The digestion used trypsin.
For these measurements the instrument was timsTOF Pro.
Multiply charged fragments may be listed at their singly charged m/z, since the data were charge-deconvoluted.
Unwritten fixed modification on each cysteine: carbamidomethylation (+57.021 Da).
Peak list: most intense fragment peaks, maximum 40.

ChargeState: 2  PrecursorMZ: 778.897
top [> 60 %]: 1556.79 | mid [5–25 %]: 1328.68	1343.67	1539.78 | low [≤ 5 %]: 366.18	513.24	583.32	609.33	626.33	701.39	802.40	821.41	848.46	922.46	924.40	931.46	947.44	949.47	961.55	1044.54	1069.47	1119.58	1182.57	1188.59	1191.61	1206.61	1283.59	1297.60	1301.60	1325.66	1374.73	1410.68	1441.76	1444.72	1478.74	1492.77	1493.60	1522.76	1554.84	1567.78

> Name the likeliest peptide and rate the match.
DLHFLFSNHGEIK
Confidence: high, 99%

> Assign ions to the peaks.
b3 at 366.18 | b4 at 513.24 | y5 at 583.32 | b5 at 626.33 | y8 at 931.46 | y9 at 1044.54 | y10 at 1191.61 | b11 at 1297.60 | y11 at 1328.68 | b12 at 1410.68 | y12 at 1441.76 | precursor at 1556.79

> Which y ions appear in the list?
y5, y8, y9, y10, y11 and y12.

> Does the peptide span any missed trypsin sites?
No, none.

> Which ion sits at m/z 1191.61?
m/z 1191.61 is y10: the last 10 residues (FLFSNHGEIK), charge 1+.

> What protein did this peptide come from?
Lupus La protein homolog (Ssb, P32067), residues 247 to 259.